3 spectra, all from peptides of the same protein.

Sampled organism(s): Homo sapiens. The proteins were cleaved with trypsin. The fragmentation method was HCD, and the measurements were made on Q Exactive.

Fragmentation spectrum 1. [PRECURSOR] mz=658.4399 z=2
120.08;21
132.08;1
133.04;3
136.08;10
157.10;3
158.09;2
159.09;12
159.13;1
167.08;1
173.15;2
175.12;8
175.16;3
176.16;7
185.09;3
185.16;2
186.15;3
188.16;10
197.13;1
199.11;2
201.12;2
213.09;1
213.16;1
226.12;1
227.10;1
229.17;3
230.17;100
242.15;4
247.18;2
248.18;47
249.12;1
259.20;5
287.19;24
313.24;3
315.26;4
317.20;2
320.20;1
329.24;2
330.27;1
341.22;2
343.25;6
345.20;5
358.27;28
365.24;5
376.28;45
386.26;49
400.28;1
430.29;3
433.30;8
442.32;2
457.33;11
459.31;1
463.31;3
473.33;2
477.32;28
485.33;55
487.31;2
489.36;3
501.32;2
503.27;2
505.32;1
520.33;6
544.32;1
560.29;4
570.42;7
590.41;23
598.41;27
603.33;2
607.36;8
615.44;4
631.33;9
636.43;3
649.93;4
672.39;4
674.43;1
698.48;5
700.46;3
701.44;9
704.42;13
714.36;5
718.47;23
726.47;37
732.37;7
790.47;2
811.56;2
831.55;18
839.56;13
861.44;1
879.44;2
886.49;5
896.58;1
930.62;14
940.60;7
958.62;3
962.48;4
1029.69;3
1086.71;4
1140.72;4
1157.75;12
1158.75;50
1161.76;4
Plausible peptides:
#1 (tmt)-GVVIQLTK(tmt) 0.99
What each peak is: intact tag (230.17); b3 (485.33); b2 (386.26); y1 (376.28); b5 (726.47); y2 (477.32); a2 (358.27); b4 (598.41); b1 (287.19); y4 (718.47); y3 (590.41); y5 (831.55); y6 (930.62); b6 (839.56); a3 (457.33); y4-NH3 (701.44); b7 (940.60); a4 (570.42); a1 (259.20); a5 (698.48); int. IQ (242.15); precursor-NH3++ (649.93); y4-H2O (700.46); y7 (1029.69); int. VIQ (341.22); int. VI-CO (185.16); a6 (811.56); int. VI (213.16); y2-H2O (459.31)

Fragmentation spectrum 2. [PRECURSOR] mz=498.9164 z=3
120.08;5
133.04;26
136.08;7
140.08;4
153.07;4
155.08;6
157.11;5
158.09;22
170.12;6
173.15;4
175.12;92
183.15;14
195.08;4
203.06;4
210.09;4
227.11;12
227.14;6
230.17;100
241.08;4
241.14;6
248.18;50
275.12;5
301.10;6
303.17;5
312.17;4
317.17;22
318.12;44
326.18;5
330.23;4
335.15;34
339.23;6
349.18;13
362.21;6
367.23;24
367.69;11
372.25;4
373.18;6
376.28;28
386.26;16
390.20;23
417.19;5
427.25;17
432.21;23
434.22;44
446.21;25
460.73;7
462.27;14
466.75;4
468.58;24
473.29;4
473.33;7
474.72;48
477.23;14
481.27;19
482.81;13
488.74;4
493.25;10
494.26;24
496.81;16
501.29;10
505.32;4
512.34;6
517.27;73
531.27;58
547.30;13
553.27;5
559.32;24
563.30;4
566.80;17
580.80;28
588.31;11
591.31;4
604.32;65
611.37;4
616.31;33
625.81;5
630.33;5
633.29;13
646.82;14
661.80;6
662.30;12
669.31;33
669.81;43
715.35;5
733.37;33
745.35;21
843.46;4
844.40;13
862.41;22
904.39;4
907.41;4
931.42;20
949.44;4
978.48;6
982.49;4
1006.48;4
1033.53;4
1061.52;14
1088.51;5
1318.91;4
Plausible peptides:
#1 (tmt)-C(cam)SREEGLVC(cam)R 0.99
What each peak is: intact tag (230.17); y1 (175.12); y5 (604.32); b7++ (531.27); b6++ (474.72); y2-NH3 (318.12); y3 (434.22); y2 (335.15); y6 (733.37); b3-NH3 (616.31); b8++ (580.80); immonium C(cam) (133.04); b5++ (446.21); b1 (390.20); y7 (862.41); y1-NH3 (158.09); b3++ (317.17); b4-NH3 (745.35); b6-NH3 (931.42); b7 (1061.52); b2 (477.23); y4 (547.30); y7-H2O (844.40); precursor-NH3+++ (493.25); b4-NH3++ (373.18); a1 (362.21); y9-NH3 (1088.51); y6-H2O (715.35); y9++ (553.27); y3-NH3 (417.19); y1-H2O (157.11); a7 (1033.53)

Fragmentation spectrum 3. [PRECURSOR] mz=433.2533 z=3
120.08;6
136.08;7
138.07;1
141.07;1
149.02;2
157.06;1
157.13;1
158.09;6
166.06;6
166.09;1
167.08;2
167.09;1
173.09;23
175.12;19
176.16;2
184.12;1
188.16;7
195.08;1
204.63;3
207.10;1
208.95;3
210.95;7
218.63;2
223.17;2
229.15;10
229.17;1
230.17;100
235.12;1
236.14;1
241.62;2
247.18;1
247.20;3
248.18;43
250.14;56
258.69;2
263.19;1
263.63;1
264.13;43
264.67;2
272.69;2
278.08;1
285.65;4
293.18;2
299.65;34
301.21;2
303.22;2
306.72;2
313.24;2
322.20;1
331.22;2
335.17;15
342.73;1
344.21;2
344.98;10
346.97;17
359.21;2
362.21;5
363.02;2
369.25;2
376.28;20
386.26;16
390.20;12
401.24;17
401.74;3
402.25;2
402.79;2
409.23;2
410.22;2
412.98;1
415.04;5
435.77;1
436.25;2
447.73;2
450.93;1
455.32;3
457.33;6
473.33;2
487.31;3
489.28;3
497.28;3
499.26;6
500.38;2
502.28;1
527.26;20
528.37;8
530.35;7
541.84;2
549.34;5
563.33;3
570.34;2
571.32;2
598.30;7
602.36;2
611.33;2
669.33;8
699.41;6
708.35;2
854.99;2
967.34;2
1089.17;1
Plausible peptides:
#1 (tmt)-C(cam)HAAVK(tmt)PG 0.95
What each peak is: intact tag (230.17); b2++ (264.13); b3++ (299.65); y2 (173.09); b2 (527.26); b4++ (335.17); b1 (390.20); b4 (669.33); int. AVK(tmt) (528.37); y3 (530.35); b3 (598.30); a2 (499.26); a1 (362.21); b6++ (563.33)

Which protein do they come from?
Mucin-5AC (MUC5AC, P98088).